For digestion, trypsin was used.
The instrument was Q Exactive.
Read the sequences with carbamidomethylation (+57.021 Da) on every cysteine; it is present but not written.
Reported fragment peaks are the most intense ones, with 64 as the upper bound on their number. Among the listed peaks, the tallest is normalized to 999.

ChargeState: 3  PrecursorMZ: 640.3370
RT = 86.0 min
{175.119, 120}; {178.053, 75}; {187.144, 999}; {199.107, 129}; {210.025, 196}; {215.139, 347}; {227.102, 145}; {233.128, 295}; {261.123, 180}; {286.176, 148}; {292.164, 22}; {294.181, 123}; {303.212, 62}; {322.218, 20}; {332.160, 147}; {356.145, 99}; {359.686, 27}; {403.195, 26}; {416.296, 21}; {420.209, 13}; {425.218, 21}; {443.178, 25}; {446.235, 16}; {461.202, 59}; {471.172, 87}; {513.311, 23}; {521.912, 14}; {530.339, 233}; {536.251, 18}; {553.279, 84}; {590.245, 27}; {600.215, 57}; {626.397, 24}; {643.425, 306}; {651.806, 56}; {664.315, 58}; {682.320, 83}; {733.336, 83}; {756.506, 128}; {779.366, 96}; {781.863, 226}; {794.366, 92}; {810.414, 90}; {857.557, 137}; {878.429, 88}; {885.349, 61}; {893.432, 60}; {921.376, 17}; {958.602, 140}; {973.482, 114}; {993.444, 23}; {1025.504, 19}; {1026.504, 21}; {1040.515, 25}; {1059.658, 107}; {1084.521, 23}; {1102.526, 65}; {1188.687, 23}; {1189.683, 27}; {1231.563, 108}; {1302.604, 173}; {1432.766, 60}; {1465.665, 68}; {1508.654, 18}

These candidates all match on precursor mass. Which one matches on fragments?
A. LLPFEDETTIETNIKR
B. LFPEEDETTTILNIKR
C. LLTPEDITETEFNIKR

Choice B (LFPEEDETTTILNIKR).

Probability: 90%
Fragment matches:
- 643.425: y5+
- 530.339: y4+
- 958.602: y8+
- 857.557: y7+
- 756.506: y6+
- 175.119: y1+
- 1059.658: y9+
- 356.145: int PEE
- 471.172: int PEED
- 303.212: y2+
- 1432.766: y12+
- 600.215: int PEEDE
- 1189.683: y10+ iso1
- 626.397: y5-NH3+
- 513.311: y4-NH3+
- 1188.687: y10+
- 416.296: y3+
- 322.218: y5++
Probably co-isolated: TLAAPYAEEYKEQMFK (3+, m/z 640.31): b2+ 215.139, b3+ 286.176, y2+ 294.181, y3+ 425.218, y4+ 553.279, y5+ 682.320, y6+ 810.414, y7+ 973.482, y8+ 1102.526, y9+ 1231.563, y10+ 1302.604, y11+ 1465.665